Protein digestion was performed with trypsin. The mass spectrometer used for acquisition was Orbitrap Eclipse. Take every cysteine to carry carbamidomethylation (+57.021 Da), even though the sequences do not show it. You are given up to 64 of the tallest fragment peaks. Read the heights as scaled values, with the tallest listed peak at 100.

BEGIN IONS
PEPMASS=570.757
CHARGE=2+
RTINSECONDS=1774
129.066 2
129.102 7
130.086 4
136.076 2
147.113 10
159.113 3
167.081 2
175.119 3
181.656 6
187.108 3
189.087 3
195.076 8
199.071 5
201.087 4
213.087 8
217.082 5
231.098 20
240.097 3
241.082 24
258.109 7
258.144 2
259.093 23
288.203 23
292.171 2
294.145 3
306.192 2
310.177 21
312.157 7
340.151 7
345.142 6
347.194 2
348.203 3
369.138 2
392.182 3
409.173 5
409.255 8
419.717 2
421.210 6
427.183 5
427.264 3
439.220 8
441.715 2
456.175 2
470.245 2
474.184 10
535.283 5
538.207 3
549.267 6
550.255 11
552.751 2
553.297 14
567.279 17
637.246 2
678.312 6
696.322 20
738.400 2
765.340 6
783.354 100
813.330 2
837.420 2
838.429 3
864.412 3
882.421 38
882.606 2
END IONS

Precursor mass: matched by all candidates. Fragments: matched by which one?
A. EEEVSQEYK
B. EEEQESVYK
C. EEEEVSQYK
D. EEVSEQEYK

D, which is EEVSEQEYK.

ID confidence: very strong, 99%
Labelled peaks: y1 +K = 147.113 | y2 +Y = 310.177 | y3 +E = 439.220 | y4 +Q = 567.279 | y5 +E = 696.322 | y6 +S = 783.354 | y6++ = 392.182 | y7 +V = 882.421 | y7++ = 441.715 | b2 +EE = 259.093 | y1-H2O = 129.102 | y1-NH3 = 130.086 | y3-H2O = 421.210 | y4-H2O = 549.267 | y4-NH3 = 550.255 | y5-H2O = 678.312 | y6-H2O = 765.340 | y7-H2O = 864.412 | b2-H2O = 241.082 | b3-H2O = 340.151 | b4-H2O = 427.183 | b7-H2O = 813.330 | a2 = 231.098 | int(VS-CO) = 159.113 | int(VS) = 187.108 | int(SE-CO) = 189.087 | int(SE-H2O) = 199.071 | int(SE) = 217.082 | int(EQ-H2O) = 240.097 | int(EQ) = 258.109 | int(SEQ) = 345.142 | int(SEQE) = 474.184 | Y immonium = 136.076